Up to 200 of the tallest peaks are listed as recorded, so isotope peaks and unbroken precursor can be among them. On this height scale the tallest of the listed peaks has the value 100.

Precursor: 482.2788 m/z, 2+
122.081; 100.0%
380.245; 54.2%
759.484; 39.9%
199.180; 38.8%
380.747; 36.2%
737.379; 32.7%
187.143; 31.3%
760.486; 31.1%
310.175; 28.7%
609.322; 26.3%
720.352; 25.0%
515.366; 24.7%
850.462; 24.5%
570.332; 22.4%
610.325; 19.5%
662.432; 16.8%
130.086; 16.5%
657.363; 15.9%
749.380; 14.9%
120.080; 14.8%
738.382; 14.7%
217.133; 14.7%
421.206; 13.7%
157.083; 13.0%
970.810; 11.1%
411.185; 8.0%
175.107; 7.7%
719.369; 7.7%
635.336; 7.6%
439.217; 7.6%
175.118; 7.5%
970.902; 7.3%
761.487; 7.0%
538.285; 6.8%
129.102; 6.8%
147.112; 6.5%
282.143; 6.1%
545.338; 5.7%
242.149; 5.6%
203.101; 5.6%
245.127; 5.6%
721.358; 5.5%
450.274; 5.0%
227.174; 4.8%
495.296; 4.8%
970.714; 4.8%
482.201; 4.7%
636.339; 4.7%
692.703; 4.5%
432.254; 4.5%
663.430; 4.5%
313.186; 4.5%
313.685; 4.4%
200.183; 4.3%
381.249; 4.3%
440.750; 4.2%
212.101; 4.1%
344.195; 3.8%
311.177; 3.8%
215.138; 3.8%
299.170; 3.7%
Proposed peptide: ILQAVEYK (secure)
Modifications: none
Molecular formula: C45H74N10O13
Calculated monoisotopic mass: 962.5437 Da
Error: -0.7 ppm
Intensity explained: 34%
Bond coverage: 7 of 7
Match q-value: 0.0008
Order not shown by the fragments: none
Assigned peaks: y1-H2O at 129.102 | y1-NH3 at 130.086 | y1 at 147.112 | a2 at 199.180 | a2 isotope at 200.183 | b2 at 227.174 | internal QAV at 299.170 | y2 at 310.175 | y2 isotope at 311.177 | internal LQA at 313.186 | y3-H2O at 421.206 | y3 at 439.217 | y4 at 538.285 | y5 at 609.322 | y5 isotope at 610.325 | y6-H2O at 719.369 | y6-NH3 at 720.352 | y6-NH3 isotope at 721.358 | y6 at 737.379 | y6 isotope at 738.382 | y7 at 850.462

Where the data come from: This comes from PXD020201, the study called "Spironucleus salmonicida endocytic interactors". The analysed material came from Spironucleus salmonicida. The study looks at the endocytic system of Giardia lamblia and related metamonads, including clathrin heavy chain (CHC) and light chain across lineages. For Spironucleus salmonicida, HA-tagged CHC interactors were identified by native (non-cross-linked) co-immunoprecipitation, with co-IPs from non-transgenic wild-type parasites as controls. Sample details: extract: native anti-HA co-immunoprecipitation eluate. Digestion protease: trypsin. The data come from Orbitrap Fusion Lumos.